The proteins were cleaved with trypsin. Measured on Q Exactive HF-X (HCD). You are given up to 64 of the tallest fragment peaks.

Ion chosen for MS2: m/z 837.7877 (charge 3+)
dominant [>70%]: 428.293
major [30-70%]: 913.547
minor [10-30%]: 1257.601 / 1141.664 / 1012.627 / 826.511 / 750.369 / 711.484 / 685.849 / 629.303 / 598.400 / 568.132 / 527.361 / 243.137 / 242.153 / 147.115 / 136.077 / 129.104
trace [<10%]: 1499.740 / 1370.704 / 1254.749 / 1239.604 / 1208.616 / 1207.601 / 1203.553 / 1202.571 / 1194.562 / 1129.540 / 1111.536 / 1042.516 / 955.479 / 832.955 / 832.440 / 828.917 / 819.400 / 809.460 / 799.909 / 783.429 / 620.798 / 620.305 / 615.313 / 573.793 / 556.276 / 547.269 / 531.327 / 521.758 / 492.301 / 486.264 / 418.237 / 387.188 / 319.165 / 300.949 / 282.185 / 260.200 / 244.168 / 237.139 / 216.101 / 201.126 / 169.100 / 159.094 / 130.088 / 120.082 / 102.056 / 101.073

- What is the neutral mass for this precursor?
  2510.341 Da, i.e. (m/z − 1.00728) × 3.

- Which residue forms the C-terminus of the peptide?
  Residue: lysine (K).

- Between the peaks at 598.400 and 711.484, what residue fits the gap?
  Subtraction gives 113.084, which matches the residue mass of leucine or isoleucine (L/I) (113.084).

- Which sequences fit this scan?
  AAVIHQYGDSSQLEVSDIAVPAIK
Certainty: 99%

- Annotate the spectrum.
  101.073: Q immonium | 102.056: E immonium | 129.104: y1-H2O | 130.088: y1-NH3 | 136.077: Y immonium | 147.115: y1 | 169.100: int PA | 216.101: int SQ | 242.153: b3 | 243.137: int LE | 260.200: y2 | 282.185: int PAI | 428.293: y4 | 492.301: b5 | 521.758: b10^2 | 527.361: y5 | 556.276: b11-H2O^2 | 598.400: y6 | 620.305: b12-H2O^2 | 620.798: b12-NH3^2 | 629.303: b12^2 | 685.849: b13^2 | 711.484: y7 | 750.369: b14^2 | 783.429: b7 | 799.909: b15^2 | 826.511: y8 | 913.547: y9 | 955.479: b9 | 1012.627: y10 | 1042.516: b10 | 1111.536: b11-H2O | 1129.540: b11 | 1141.664: y11 | 1239.604: b12-H2O | 1254.749: y12 | 1257.601: b12 | 1370.704: b13 | 1499.740: b14